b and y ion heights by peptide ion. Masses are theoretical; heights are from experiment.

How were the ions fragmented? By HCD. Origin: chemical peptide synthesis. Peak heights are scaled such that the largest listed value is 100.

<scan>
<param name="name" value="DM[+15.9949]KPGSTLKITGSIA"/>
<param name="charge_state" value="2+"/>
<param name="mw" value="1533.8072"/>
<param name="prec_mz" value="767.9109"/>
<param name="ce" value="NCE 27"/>
<mzs>1144.657 263.070 710.397 723.387 636.880 391.165 666.845 1087.582 448.240 594.818 846.403 689.419 203.139 544.294 572.832 623.329 974.498 561.324 1047.604 1188.629 347.193</mzs>
<intensities>100.0 57.0 45.0 40.0 33.0 26.0 26.0 12.0 10.0 9.0 8.0 7.0 6.0 6.0 6.0 5.0 5.0 4.0 4.0 4.0 3.0</intensities>
<ion>"y12" "b2" "y14 2+" "b14 2+" "y13 2+" "b3" "b13 2+" "b10" "y5" "b11 2+" "b8" "y7" "y2" "b10 2+" "y12 2+" "b12 2+" "b9" "y6" "y11" "b11" "y4"</ion>
</scan>

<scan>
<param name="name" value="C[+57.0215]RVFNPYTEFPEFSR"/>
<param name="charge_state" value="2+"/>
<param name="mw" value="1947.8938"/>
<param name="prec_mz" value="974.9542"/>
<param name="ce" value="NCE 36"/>
<mzs>1272.589 782.383 1167.525 409.219 175.119 677.319 635.315 317.139 1012.473 1314.594 911.426 1386.632 563.276 1038.483 1175.537 1533.701 262.151 519.745 937.435 1540.689 1632.769</mzs>
<intensities>100.0 70.0 70.0 65.0 60.0 60.0 55.0 35.0 25.0 25.0 20.0 20.0 15.0 15.0 15.0 15.0 10.0 10.0 10.0 10.0 10.0</intensities>
<ion>"y10" "y6" "b9" "y3" "y1" "b5" "y5" "b2" "y8" "b10" "y7" "y11" "b4" "b8" "y9" "y12" "y2" "b8 2+" "b7" "b12" "y13"</ion>
</scan>

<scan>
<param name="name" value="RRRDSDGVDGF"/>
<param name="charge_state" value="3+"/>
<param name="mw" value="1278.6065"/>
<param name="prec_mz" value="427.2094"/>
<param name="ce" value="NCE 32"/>
<mzs>166.086 422.213 557.771 529.260 393.702 223.108 471.747 235.159 292.672 336.188 313.210 338.135 469.311 157.108</mzs>
<intensities>100.0 56.0 54.0 42.0 40.0 34.0 29.0 11.0 9.0 6.0 4.0 3.0 2.0 1.0</intensities>
<ion>"y1" "b7 2+" "b10 2+" "b9 2+" "b6 2+" "y2" "b8 2+" "b3 2+" "b4 2+" "b5 2+" "b2" "y3" "b3" "b2 2+"</ion>
</scan>

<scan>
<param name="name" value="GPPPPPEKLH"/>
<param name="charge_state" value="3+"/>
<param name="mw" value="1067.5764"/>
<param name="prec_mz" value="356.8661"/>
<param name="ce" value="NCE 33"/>
<mzs>156.077 720.404 360.706 623.351 155.081 409.232 312.179 269.161 817.457 349.187 397.256 457.758 526.298 252.134 446.240</mzs>
<intensities>100.0 80.0 73.0 60.0 48.0 34.0 17.0 15.0 15.0 10.0 10.0 8.0 8.0 7.0 2.0</intensities>
<ion>"y1" "y6" "y6 2+" "y5" "b2" "y7 2+" "y5 2+" "y2" "y7" "b4" "y3" "y8 2+" "y4" "b3" "b5"</ion>
</scan>

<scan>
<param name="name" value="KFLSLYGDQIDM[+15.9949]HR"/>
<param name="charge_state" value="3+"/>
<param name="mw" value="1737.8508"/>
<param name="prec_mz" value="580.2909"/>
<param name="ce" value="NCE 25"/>
<mzs>805.885 732.351 574.240 675.809 408.195 575.751 589.371 687.324 924.483 1052.541 389.255 494.219 752.434</mzs>
<intensities>100.0 66.7 44.4 33.3 22.2 22.2 22.2 22.2 22.2 22.2 11.1 11.1 11.1</intensities>
<ion>"y13 2+" "y12 2+" "y4" "y11 2+" "y6 2+" "y9 2+" "b5" "y5" "b8" "b9" "b3" "y8 2+" "b6"</ion>
</scan>

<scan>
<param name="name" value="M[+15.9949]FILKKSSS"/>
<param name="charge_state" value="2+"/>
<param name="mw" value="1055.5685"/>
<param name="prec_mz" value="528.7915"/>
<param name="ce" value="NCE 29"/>
<mzs>408.195 649.388 762.472 295.111 536.304 476.270 381.740 432.754 909.540 193.082 864.501</mzs>
<intensities>100.0 100.0 83.0 61.0 59.0 29.0 22.0 21.0 20.0 15.0 15.0</intensities>
<ion>"b3" "y6" "y7" "b2" "y5" "b8 2+" "y7 2+" "b7 2+" "y8" "y2" "b7"</ion>
</scan>

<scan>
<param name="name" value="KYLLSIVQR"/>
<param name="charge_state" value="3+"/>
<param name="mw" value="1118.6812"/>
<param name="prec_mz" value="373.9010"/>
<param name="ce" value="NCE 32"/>
<mzs>402.246 303.178 175.119 515.330 405.250 602.362 605.366 518.334 201.627 292.166 718.450</mzs>
<intensities>100.0 45.0 28.0 18.0 16.0 15.0 14.0 10.0 4.0 3.0 3.0</intensities>
<ion>"y3" "y2" "y1" "y4" "b3" "y5" "b5" "b4" "y3 2+" "b2" "b6"</ion>
</scan>

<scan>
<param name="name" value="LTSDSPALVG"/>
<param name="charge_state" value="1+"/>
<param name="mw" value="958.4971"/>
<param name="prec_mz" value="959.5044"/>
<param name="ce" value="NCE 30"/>
<mzs>456.282 672.320 785.404 884.472 504.230 601.283 417.198 288.192 215.139</mzs>
<intensities>100.0 83.0 59.0 47.0 28.0 18.0 17.0 13.0 12.0</intensities>
<ion>"y5" "b7" "b8" "b9" "b5" "b6" "b4" "y3" "b2"</ion>
</scan>

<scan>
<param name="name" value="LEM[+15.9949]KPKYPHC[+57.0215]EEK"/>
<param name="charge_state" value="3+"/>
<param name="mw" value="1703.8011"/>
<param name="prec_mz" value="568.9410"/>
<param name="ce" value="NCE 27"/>
<mzs>731.844 594.279 243.134 400.174 779.855 715.334 799.340 796.366 276.155 658.327 147.113 453.741 702.288 650.812 962.404 390.169</mzs>
<intensities>100.0 61.0 51.0 48.0 43.0 40.0 38.0 35.0 28.0 26.0 21.0 21.0 18.0 14.0 12.0 11.0</intensities>
<ion>"y11 2+" "y9 2+" "b2" "y6 2+" "b12 2+" "b11 2+" "y6" "y12 2+" "y2" "y10 2+" "y1" "b7 2+" "y5" "b10 2+" "y7" "b3"</ion>
</scan>

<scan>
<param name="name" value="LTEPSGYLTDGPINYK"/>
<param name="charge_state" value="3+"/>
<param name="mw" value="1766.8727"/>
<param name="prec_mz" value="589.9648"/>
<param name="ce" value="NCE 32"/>
<mzs>691.377 215.139 424.219 310.176 147.113 634.356 907.452 806.404 537.303 317.682 748.351 585.288 712.856 1020.536 344.182 1240.621</mzs>
<intensities>100.0 80.0 57.8 44.4 33.3 24.4 15.6 13.3 8.9 6.7 6.7 4.4 4.4 4.4 2.2 2.2</intensities>
<ion>"y6" "b2" "y3" "y2" "y1" "y5" "y8" "y7" "y4" "y5 2+" "b7" "b6" "y13 2+" "y9" "b3" "y11"</ion>
</scan>

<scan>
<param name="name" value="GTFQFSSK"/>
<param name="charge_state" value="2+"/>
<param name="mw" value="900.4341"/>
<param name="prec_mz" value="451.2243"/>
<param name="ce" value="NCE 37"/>
<mzs>468.245 321.177 234.145 147.113 159.076 596.304 743.372 306.145</mzs>
<intensities>100.0 89.0 85.0 74.0 34.0 34.0 34.0 3.0</intensities>
<ion>"y4" "y3" "y2" "y1" "b2" "y5" "y6" "b3"</ion>
</scan>

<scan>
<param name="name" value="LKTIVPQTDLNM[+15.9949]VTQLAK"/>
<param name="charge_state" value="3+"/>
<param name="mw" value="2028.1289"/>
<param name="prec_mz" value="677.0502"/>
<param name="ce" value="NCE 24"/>
<mzs>737.882 555.386 560.340 920.487 659.409 787.416 806.444 460.747 147.113 218.150 242.186 685.871 785.929 894.482 996.572 1148.598 331.234 456.318 459.293 498.790 517.289 625.326 1033.571 1109.656 1249.646</mzs>
<intensities>100.0 40.9 12.1 12.1 9.1 7.6 7.6 6.1 4.5 4.5 4.5 4.5 4.5 4.5 4.5 4.5 3.0 3.0 3.0 3.0 3.0 3.0 3.0 3.0 3.0</intensities>
<ion>"y13 2+" "b5" "y5" "y8" "y6" "y14 2+" "y7" "y8 2+" "y1" "y2" "b2" "b12 2+" "b14 2+" "y16 2+" "b9" "y10" "y3" "b4" "y4" "b9 2+" "y9 2+" "y11 2+" "y9" "b10" "y11"</ion>
</scan>

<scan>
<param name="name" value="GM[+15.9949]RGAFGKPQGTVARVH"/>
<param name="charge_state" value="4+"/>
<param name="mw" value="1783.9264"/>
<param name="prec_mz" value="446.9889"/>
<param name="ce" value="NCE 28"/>
<mzs>482.770 482.283 322.182 693.314 739.421 156.077 581.352 575.328 489.224 636.292 648.862 510.937 602.798 291.180 543.960 434.243 552.274 370.214 432.911 682.399 821.409 411.246 867.480 964.532 241.645 245.116 341.703 411.208 546.817 255.145 318.650 383.888 402.201 418.187 527.630 576.642 684.381 361.165</mzs>
<intensities>100.0 50.7 49.3 25.3 25.3 21.3 21.3 20.0 18.7 18.7 14.7 13.3 10.7 9.3 9.3 8.0 8.0 6.7 6.7 6.7 6.7 5.3 5.3 5.3 4.0 4.0 4.0 4.0 4.0 2.7 2.7 2.7 2.7 2.7 2.7 2.7 2.7 1.3</intensities>
<ion>"y9 2+" "y4" "y9 3+" "b7" "y7" "y1" "y5" "y11 2+" "b5" "b6" "y12 2+" "b15 3+" "b12 2+" "y5 2+" "b16 3+" "y8 2+" "b11 2+" "y7 2+" "y12 3+" "y6" "b8" "y3" "y8" "y9" "y4 2+" "b5 2+" "y6 2+" "b8 2+" "y10 2+" "y2" "b6 2+" "y11 3+" "b12 3+" "b4" "y15 3+" "y16 3+" "y13 2+" "b3"</ion>
</scan>